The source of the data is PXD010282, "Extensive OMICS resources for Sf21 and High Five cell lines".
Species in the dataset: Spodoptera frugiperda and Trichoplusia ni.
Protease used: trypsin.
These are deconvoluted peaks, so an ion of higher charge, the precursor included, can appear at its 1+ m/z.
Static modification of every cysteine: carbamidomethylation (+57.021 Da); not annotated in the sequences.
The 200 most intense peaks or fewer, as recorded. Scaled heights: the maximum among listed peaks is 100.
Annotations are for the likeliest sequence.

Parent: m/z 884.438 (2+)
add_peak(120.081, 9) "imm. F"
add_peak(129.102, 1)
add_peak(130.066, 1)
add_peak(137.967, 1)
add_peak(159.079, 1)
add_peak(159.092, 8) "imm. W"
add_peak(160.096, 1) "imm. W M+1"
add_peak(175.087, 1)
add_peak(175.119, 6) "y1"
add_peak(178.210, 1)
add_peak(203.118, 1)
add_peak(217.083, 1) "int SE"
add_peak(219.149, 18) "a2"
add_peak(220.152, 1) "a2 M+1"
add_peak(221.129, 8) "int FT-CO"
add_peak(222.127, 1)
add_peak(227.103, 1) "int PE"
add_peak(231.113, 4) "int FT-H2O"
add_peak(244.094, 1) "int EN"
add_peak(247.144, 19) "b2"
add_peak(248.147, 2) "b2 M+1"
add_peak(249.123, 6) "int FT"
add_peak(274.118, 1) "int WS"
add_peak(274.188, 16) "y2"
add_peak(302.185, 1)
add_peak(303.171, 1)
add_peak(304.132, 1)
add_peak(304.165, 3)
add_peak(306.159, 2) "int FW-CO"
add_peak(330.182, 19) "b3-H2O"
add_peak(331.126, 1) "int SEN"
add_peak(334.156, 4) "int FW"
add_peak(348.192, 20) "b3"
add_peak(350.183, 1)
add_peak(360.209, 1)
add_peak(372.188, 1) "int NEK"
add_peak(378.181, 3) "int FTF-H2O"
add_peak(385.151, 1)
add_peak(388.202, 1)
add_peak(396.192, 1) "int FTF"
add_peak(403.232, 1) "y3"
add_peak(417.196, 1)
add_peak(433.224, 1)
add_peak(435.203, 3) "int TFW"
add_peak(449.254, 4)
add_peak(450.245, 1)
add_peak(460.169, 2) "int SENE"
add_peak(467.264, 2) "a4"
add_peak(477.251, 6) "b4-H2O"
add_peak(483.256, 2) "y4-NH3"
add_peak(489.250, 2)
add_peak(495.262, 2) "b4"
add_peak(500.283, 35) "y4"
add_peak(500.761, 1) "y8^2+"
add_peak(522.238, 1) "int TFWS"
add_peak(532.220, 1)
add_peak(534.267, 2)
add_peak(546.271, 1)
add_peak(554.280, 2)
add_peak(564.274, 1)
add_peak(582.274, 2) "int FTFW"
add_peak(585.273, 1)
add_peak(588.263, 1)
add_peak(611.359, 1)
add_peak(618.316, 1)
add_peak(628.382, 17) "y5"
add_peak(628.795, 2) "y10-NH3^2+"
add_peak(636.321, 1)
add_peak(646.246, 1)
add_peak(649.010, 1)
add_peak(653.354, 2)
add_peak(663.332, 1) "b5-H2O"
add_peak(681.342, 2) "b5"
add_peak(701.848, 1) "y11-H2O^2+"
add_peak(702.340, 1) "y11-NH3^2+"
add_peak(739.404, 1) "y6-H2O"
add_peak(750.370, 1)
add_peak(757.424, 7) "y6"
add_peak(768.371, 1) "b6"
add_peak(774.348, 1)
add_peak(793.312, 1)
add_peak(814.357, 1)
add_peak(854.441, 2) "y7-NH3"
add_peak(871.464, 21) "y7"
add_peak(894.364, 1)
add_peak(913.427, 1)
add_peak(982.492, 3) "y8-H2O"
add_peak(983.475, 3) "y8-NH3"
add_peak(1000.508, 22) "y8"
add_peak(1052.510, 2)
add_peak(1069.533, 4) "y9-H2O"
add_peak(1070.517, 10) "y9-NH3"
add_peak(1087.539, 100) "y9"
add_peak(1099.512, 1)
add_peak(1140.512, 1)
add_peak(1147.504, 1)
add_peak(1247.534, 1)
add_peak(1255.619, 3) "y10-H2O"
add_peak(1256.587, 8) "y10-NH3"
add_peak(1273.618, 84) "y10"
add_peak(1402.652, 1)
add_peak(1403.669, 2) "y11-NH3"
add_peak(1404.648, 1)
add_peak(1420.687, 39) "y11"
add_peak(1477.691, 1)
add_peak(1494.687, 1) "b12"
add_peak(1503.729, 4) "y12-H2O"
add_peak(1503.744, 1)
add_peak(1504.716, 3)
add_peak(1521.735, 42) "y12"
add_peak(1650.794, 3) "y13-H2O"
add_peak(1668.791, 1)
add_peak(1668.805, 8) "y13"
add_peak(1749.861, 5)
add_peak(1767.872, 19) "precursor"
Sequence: VFTFWSENEKPEVR, 0.99
Chemical formula: C82H118N20O24
Calculated monoisotopic mass: 1766.8628 Da
Residues the ladder does not order: none